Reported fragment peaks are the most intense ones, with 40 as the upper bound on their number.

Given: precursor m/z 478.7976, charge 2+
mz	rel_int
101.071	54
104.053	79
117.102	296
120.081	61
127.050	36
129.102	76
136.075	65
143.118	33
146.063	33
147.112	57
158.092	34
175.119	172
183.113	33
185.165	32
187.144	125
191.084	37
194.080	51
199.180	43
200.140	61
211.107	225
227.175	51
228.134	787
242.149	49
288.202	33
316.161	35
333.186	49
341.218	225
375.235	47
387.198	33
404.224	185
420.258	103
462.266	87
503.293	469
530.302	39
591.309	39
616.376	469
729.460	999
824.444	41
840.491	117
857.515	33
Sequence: VQLIVASAR
How sure: 0.99
Modified residues: none
Precursor error: -0.9 ppm
Share of listed intensity explained: 76%
Cleavages seen: 7 of 8
Protein match: TBCC domain-containing protein 1 (AXG93_3661s1320, A0A176VKM6)
Residues: 415-423
Species: Marchantia polymorpha
Fragment annotation:
ion	m/z
y1	175.119
y3	333.186
y4	404.224
y5	503.293
y6	616.376
y7	729.460
y8	857.515
b2	228.134
b3	341.218
y1-NH3	158.092
y3-NH3	316.161
y4-NH3	387.198
y8-NH3	840.491
y8-H2O(2+)	420.258
b2-NH3	211.107
a2	200.140
internal-LI-CO	199.180
internal-LI	227.175
internal-QL	242.149
imm(Q)	101.071

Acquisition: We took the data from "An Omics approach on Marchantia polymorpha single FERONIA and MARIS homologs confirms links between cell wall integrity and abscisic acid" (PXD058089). Origin (species): Marchantia polymorpha. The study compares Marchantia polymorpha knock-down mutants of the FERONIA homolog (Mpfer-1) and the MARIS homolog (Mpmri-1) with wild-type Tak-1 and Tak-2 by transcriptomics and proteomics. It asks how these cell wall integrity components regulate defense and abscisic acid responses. Proteolysis: trypsin. Acquisition details: instrument Q Exactive Plus, fragmentation HCD.